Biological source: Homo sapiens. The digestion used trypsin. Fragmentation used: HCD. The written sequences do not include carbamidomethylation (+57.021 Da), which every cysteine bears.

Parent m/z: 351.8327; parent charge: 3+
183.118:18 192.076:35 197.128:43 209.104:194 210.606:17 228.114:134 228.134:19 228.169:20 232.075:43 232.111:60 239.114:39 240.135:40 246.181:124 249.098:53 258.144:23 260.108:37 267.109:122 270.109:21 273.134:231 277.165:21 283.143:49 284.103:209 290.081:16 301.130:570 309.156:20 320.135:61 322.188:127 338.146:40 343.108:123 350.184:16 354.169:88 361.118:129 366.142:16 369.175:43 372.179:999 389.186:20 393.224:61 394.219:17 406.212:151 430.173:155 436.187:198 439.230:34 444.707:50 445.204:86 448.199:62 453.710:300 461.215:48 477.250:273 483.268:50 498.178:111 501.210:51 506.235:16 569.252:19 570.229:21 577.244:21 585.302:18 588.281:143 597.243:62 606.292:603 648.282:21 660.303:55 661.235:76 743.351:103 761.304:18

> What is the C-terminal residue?
K, that is, lysine.

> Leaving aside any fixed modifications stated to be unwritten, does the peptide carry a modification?
No, there is none to report.

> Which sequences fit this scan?
1. FYHEACVK | 0.99

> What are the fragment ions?
246.181 (y2) | 406.212 (y3) | 477.250 (y4) | 606.292 (y5) | 743.351 (y6) | 372.179 (y6++) | 453.710 (y7++) | 448.199 (b3) | 577.244 (b4) | 648.282 (b5) | 228.169 (y2-H2O) | 389.186 (y3-NH3) | 588.281 (y5-H2O) | 444.707 (y7-H2O++) | 283.143 (a2) | 232.075 (internal-AC) | 232.111 (internal-CV-CO) | 239.114 (internal-HE-CO) | 249.098 (internal-HE-H2O) | 260.108 (internal-CV) | 267.109 (internal-HE) | 273.134 (internal-YH-CO) | 301.130 (internal-YH) | 320.135 (internal-HEA-H2O) | 338.146 (internal-HEA) | 343.108 (internal-EAC-H2O) | 361.118 (internal-EAC) | 430.173 (internal-YHE) | 498.178 (internal-HEAC) | 501.210 (internal-YHEA)

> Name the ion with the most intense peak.
The ion observed at m/z 372.179 is y6++. It represents the last 6 residues (HEACVK), charge 2+.

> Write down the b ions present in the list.
b3, b4 and b5.

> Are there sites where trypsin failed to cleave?
Count: 0.

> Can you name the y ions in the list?
y2, y3, y4, y5, y6 and y7.